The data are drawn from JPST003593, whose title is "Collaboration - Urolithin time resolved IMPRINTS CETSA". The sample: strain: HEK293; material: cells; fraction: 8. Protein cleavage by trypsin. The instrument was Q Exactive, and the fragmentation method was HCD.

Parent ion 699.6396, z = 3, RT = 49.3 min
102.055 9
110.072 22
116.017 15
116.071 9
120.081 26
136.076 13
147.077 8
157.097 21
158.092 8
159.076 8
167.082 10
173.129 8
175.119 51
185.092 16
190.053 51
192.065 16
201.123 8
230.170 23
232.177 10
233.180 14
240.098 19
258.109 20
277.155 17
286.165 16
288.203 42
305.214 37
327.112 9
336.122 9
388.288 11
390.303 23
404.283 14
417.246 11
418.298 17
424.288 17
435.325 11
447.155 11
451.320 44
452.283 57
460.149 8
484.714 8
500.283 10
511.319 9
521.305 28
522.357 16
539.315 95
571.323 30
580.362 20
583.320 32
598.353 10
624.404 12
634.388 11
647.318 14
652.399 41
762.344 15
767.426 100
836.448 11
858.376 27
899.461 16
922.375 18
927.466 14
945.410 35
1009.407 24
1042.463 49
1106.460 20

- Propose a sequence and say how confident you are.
  (tmtpro)-FSLDC(cam)PSC(cam)DM(ox)M(ox)ELR (almost certain, 99%)

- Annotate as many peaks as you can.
    767.426 b4
  539.315 b2
  452.283 b1
  175.119 y1
  288.203 y2
  652.399 b3
  305.214 intact tag
  521.305 b2-H2O
  120.081 imm. F
  1009.407 y8-CH4SO
  1106.460 y9-CH4SO
  922.375 y7-CH4SO
  424.288 a1
  762.344 y6-CH4SO
  647.318 y5-CH4SO
  624.404 a3
  417.246 y3
  634.388 b3-H2O
  500.283 y4-CH4SO
  102.055 imm. E
  511.319 a2
  158.092 y1-NH3
  460.149 int. DC(cam)PS

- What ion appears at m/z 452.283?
  It is b1 at m/z 452.283: the first residue (F), charge 1+.

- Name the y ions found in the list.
  y1, y2 and y3.

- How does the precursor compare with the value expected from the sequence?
  Expected m/z 699.6409; deviation -1.8 ppm.

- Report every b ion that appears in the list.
  b1, b2, b3 and b4.